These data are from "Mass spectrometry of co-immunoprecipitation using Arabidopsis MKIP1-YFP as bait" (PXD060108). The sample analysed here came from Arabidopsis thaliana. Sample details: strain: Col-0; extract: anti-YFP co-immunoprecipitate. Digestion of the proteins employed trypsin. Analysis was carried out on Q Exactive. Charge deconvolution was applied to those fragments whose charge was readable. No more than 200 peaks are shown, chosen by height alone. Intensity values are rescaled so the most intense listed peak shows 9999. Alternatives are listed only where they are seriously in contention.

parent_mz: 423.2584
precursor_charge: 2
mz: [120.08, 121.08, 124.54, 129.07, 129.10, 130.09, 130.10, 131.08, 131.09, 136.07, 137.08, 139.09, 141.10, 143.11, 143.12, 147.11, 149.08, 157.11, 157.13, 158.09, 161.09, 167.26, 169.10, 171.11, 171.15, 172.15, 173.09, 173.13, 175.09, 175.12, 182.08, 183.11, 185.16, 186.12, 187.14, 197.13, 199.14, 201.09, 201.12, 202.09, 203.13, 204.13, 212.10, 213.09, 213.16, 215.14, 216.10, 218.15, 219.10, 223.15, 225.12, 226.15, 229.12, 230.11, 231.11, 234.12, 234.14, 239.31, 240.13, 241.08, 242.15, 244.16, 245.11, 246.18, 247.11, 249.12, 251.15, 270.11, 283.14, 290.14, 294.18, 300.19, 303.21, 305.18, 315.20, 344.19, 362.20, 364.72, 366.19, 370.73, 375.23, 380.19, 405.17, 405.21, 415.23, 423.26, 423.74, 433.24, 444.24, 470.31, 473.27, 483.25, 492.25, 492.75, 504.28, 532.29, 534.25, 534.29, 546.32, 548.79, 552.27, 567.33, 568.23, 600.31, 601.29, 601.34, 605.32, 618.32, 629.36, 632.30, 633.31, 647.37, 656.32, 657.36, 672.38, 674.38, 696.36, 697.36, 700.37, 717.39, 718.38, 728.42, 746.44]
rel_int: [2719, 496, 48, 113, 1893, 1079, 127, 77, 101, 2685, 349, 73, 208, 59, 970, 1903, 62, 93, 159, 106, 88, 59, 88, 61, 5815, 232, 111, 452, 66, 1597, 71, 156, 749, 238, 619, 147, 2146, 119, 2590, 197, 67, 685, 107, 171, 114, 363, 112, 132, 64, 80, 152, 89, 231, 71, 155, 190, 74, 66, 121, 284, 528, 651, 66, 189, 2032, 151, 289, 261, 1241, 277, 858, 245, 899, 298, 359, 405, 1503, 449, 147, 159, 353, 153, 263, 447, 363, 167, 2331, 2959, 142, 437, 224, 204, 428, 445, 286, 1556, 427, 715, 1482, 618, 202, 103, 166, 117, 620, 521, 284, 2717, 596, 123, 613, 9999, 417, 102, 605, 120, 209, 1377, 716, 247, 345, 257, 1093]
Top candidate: VVTLAGTGK [0.99]
Modified residues: none
Chemical formula: C37H68N10O12
Monoisotopic mass: 844.5018 Da
Precursor mass error: +0.5 ppm
Cleavages seen: 8 of 8
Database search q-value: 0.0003
Protein's organism: Arabidopsis thaliana
Measured neutral mass: 844.502 Da
Peak annotations: 147.11 [y1 +K] | 204.13 [y2 +G] | 305.18 [y3 +T] | 362.20 [y4 +G] | 433.24 [y5 +A] | 546.32 [y6 +L] | 647.37 [y7 +T] | 746.44 [y8 +V] | 199.14 [b2 +VV] | 300.19 [b3 +T] | 129.10 [y1-H2O] | 130.09 [y1-NH3] | 186.12 [y2-H2O] | 344.19 [y4-H2O] | 173.09 [y4-NH3 2+] | 415.23 [y5-H2O] | 629.36 [y7-H2O] | 728.42 [y8-H2O] | 364.72 [y8-H2O 2+] | 171.15 [a2] | 423.26 [precursor 2+] | 129.07 [int AG] | 173.13 [int VT-CO] | 183.11 [int VT-H2O] | 187.14 [int TL-CO] | 197.13 [int TL-H2O] | 201.12 [int VT] | 212.10 [int AGT-H2O] | 215.14 [int TL] | 216.10 [int GTG] | 230.11 [int AGT] | 242.15 [int LAG] | 130.10 [y1-H2O 13C] | 131.09 [y1-NH3 13C] | 172.15 [a2 13C]